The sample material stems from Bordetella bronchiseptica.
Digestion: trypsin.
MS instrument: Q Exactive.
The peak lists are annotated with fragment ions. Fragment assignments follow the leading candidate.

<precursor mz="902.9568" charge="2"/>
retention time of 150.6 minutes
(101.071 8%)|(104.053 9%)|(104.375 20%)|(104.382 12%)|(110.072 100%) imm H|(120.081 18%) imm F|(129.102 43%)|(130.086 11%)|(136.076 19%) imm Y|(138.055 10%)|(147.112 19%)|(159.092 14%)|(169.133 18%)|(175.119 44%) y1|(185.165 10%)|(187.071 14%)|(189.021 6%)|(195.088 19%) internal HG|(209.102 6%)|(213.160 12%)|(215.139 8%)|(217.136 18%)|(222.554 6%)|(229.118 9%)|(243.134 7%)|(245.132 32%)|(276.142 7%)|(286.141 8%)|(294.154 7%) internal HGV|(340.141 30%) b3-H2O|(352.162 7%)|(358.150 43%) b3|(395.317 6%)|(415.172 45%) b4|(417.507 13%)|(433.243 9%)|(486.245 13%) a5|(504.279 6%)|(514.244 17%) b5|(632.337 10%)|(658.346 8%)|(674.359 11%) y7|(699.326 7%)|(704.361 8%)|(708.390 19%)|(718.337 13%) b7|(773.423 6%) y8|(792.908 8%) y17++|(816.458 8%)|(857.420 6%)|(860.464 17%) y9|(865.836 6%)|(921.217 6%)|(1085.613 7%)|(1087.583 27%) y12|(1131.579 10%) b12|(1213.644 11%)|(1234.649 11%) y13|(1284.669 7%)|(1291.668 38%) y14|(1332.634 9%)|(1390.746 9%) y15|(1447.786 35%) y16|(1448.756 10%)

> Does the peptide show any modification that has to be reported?
No.

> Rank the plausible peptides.
GYHGVGFGGISVGGISANR (99%)

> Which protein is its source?
Aminotransferase, class III (L490_0620, A0ABR4RNH0), residues 145 to 163.

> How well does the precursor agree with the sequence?
m/z calculated: 902.9581. Resulting error: -1.4 ppm.